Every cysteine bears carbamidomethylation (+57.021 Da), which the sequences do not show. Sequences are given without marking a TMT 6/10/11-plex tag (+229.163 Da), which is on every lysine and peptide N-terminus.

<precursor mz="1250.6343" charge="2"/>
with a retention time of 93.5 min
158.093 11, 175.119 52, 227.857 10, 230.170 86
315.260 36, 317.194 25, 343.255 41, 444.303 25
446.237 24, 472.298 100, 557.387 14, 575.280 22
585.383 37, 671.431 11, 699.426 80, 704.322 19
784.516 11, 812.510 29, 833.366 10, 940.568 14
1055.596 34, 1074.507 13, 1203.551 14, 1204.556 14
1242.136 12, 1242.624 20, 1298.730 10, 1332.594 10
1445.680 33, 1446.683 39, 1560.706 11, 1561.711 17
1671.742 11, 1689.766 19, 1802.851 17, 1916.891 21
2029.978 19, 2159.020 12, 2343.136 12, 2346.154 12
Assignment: LELNIQDLEEQLEEEEAAR
Probability correct: 99%
Could also be: none
Mods: only the fixed ones; Formula: C103[13C]4H175N26[15N]O41; Calculated mass: 2499.2543 Da; Precursor error: -0.1 ppm; Intensity explained: 84%; Bond coverage: 16 of 18; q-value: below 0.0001; Observed mass: 2499.254 Da
Ions assigned:
- b2, 472.30
- tag ion, 230.17
- b4, 699.43
- y1, 175.12
- b1, 343.26
- y12+i, 1446.68
- b3, 585.38
- a1, 315.26
- b7, 1055.60
- y12, 1445.68
- b5, 812.51
- y3, 317.19
- a2, 444.30
- y4, 446.24
- y5, 575.28
- y6, 704.32
- y13+i, 1561.71
- y10, 1203.55
- y10+i, 1204.56
- a3, 557.39
- b6, 940.57
- y9, 1074.51
- a4, 671.43
- a5, 784.52
- y13, 1560.71
- y14-NH3, 1671.74
- y1-NH3, 158.09
- y11, 1332.59
- y7, 833.37

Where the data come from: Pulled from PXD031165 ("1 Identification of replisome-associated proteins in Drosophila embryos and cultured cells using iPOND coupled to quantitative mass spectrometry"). The analysed material came from Drosophila melanogaster. Experimental condition: extract: iPOND streptavidin pull-down of EdU-labelled nascent chromatin; multiplexed conditions: EdU pulse and thymidine chase replicates. The peptides result from digestion with trypsin. Fragmentation method: HCD.